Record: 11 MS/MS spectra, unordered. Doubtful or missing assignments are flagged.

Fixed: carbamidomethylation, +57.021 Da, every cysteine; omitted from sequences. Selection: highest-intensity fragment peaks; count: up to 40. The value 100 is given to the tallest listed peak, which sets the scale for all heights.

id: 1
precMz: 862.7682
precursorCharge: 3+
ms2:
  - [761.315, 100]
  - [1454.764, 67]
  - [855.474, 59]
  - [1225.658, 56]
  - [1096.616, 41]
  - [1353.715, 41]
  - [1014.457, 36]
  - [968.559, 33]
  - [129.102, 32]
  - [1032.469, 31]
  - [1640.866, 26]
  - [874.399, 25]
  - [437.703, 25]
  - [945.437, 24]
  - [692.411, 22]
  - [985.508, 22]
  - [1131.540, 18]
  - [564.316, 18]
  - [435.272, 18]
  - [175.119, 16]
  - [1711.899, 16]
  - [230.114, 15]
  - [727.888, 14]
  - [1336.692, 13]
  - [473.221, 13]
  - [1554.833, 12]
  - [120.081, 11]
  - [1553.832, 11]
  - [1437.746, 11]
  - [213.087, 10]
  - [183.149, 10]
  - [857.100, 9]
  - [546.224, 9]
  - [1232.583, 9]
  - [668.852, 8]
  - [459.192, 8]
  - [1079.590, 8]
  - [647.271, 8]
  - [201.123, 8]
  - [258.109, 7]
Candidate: no confident match

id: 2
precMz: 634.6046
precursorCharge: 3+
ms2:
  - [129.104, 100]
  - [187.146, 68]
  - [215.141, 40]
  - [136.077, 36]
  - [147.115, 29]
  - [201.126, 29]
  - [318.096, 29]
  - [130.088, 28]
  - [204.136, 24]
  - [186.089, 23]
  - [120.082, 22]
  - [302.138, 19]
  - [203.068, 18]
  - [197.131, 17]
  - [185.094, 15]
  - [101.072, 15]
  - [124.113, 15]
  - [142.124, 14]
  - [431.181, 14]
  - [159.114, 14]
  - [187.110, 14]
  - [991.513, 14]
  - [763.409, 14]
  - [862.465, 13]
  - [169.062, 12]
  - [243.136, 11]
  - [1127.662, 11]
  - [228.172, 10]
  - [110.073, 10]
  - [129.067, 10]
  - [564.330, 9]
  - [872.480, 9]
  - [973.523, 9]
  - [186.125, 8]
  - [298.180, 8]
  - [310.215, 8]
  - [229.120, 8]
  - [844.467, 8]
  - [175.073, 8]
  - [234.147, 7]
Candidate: unassigned

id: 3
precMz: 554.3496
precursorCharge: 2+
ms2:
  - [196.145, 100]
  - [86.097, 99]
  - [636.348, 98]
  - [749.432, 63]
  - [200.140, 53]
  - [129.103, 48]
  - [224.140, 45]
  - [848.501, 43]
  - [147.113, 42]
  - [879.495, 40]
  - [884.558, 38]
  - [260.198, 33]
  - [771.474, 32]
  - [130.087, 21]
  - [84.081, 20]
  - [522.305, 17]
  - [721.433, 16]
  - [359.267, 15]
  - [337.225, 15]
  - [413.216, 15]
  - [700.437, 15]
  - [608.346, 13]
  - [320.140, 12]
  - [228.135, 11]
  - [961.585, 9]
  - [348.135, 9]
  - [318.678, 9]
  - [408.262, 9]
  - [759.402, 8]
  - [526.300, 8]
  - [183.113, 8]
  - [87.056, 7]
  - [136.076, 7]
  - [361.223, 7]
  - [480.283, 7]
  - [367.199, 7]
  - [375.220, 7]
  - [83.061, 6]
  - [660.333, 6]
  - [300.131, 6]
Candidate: no peptide assigned

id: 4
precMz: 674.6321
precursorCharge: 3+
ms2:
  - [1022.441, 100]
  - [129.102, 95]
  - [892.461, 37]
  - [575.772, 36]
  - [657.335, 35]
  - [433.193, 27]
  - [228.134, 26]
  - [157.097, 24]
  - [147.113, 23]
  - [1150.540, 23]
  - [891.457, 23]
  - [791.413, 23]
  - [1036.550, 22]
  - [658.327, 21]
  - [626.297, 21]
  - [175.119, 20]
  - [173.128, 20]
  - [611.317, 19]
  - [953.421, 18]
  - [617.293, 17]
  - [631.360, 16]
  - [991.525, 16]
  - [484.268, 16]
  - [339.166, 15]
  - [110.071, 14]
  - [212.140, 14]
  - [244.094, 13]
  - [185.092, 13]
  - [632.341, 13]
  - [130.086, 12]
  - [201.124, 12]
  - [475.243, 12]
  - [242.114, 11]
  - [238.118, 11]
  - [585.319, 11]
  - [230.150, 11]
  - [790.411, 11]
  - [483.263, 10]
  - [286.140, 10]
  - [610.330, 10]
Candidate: no reliable match

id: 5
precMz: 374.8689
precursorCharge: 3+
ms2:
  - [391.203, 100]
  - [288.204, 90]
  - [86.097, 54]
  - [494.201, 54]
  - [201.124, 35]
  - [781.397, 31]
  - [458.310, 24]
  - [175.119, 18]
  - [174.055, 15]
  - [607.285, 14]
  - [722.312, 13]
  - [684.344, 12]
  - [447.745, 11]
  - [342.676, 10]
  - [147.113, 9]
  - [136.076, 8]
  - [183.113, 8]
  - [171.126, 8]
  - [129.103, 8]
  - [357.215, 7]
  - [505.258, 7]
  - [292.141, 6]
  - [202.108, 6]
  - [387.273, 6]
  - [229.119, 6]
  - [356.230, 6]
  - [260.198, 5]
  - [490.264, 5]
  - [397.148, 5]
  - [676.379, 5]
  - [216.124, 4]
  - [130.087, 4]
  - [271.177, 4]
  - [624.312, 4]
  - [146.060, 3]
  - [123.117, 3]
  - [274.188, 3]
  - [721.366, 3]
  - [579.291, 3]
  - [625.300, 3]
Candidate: LDKPT(+79.97)ISIR (prob. 55%) / LDKPTIS(+79.97)IR (prob. 40%)
The fragments leave the site open.
Assigned peaks, taking the likeliest candidate: y1 = 175.119 | y2 = 288.204 | y7++ = 447.745 | y8++ = 505.258 | b2 = 229.119 | b3 = 357.215 | y2-NH3 = 271.177 | a2 = 201.124 | imm L/I = 86.097

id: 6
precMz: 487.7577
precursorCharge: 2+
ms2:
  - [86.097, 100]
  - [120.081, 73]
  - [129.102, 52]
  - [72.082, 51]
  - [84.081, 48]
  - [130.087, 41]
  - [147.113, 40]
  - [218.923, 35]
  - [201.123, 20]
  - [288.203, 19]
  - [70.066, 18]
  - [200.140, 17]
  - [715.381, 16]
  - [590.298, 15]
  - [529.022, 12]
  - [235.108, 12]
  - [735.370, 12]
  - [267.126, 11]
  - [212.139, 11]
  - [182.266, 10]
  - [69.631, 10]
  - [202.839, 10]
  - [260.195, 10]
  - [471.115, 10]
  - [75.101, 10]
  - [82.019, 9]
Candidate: unassigned

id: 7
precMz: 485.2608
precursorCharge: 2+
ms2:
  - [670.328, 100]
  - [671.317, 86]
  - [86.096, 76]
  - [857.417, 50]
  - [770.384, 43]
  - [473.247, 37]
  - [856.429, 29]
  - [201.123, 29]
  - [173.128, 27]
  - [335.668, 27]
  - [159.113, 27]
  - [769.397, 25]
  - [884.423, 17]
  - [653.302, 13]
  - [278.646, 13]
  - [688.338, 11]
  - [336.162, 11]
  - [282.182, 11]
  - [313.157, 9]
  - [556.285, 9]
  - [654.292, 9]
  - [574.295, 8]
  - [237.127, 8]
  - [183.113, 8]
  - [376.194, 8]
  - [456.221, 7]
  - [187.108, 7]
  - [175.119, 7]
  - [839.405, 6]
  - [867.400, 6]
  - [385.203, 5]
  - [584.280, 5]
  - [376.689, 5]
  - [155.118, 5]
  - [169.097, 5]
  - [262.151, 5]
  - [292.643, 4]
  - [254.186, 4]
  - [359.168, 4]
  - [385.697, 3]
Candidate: SLVT(+79.97)VKSR (prob. 90%) / SLVTVKS(+79.97)R (prob. 10%)
The fragments leave the site open.
Molecular formula: C38H73N12O15P
Assigned peaks, taking the likeliest candidate: y1 = 175.119 | y2 = 262.151 | y5 = 670.328 | y5++ = 335.668 | y6 = 769.397 | y6++ = 385.203 | b2 = 201.123 | y5-NH3 = 653.302 | y6-H2O++ = 376.194 | y6-NH3++ = 376.689 | b2-H2O = 183.113 | b3-H2O = 282.182 | a2 = 173.128 | imm L/I = 86.096

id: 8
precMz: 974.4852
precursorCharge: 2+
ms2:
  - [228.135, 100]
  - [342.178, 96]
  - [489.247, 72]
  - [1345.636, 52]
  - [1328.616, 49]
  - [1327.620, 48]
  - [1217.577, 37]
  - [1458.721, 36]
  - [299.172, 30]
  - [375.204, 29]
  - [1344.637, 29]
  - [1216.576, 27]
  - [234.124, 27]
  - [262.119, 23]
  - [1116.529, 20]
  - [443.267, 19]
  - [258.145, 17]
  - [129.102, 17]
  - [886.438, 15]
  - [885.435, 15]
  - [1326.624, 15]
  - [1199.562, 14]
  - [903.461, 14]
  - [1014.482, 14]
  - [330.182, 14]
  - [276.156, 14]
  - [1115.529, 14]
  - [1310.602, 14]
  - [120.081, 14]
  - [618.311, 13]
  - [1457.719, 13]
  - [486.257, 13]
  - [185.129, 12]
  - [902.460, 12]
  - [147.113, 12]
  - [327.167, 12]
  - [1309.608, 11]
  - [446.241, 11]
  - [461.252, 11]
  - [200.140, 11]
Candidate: no confident match

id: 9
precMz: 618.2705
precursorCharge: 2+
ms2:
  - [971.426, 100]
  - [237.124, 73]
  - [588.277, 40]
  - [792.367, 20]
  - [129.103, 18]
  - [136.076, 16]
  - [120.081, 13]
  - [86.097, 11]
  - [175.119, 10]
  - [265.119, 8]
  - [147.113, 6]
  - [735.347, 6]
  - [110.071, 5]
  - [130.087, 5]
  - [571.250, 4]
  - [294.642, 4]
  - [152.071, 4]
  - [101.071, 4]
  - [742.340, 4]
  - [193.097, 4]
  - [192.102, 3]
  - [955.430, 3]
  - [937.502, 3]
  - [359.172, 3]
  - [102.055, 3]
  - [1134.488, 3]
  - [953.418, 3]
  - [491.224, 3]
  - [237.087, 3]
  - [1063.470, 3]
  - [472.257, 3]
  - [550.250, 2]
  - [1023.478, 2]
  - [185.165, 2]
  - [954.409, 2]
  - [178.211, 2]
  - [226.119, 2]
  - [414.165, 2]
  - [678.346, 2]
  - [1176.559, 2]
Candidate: not identified

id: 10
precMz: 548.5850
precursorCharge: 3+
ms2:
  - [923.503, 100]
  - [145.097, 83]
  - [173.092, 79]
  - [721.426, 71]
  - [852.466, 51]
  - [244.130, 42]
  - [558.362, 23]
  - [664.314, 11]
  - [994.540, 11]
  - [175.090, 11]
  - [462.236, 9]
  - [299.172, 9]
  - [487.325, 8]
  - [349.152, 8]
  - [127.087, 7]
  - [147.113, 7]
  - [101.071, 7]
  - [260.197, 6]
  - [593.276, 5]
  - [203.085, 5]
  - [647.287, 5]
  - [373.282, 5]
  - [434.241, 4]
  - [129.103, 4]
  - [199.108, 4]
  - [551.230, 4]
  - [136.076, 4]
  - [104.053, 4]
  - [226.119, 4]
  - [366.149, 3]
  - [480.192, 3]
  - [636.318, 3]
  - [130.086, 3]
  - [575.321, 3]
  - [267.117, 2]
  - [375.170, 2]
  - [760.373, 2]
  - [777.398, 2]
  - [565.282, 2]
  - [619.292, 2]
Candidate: no confident match

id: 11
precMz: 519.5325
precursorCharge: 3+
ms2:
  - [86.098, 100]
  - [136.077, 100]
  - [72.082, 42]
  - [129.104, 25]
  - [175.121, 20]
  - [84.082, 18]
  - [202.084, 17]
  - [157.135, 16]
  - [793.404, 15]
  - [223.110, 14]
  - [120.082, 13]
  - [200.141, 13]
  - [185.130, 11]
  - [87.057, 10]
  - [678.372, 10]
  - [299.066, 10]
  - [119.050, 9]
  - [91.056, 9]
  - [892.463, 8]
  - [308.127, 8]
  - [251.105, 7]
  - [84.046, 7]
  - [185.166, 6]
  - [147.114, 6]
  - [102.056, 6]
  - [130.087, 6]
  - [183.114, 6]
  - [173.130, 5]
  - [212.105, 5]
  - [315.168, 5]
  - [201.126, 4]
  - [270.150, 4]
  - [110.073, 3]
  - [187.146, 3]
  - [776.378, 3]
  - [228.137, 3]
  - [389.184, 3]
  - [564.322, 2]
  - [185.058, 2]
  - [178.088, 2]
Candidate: not identified

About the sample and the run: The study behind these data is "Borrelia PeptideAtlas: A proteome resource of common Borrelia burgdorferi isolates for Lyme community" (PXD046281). Material from Borreliella burgdorferi was analysed. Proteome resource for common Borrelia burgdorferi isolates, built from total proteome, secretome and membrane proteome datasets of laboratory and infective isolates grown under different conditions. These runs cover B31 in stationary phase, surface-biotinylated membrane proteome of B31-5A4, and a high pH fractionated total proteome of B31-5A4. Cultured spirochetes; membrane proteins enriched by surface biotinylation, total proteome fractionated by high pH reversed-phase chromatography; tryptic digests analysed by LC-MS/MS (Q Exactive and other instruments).